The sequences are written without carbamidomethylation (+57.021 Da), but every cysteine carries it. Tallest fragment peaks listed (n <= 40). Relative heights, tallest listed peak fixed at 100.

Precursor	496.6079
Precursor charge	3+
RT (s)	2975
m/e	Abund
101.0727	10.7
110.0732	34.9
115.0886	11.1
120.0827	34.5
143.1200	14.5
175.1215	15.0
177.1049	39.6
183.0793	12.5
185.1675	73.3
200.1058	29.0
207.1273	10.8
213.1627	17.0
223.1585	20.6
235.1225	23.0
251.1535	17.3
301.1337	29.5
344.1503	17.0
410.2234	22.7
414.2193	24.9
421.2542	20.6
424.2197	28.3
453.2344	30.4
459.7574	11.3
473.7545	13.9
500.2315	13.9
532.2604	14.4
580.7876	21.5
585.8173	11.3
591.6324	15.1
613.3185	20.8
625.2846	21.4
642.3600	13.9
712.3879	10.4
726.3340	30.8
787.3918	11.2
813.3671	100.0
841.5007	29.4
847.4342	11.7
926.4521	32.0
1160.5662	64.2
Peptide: GFLDDVPVKDINR, probability 0.90
Modified residues: none; Chemical formula: C66H106N18O21; Monoisotopic mass: 1486.7780 Da; Stretches of unproven order: G1-F2, D4-V6, P7-N12
Peak annotations:
mz,ion
120.08,imm F
175.12,y1
177.10,a2
421.25,y7^2
585.82,y10^2
642.36,y11^2
841.50,y7
Probably mixed in: IVAQYHIPHISTGDMFR (4+, m/z 497.01): b2 213.16, y3 453.23, y5 625.28, b6 712.39, y6 726.33, y7 813.37, y8 926.45, y10 1160.57

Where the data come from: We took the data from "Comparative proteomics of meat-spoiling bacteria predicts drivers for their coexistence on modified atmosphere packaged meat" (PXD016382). Experimental condition: material: bacterial cells; medium: meat simulation medium; time: exponential growth phase. Enzyme: trypsin. Mass spectrometer Q Exactive HF-X, fragmentation HCD.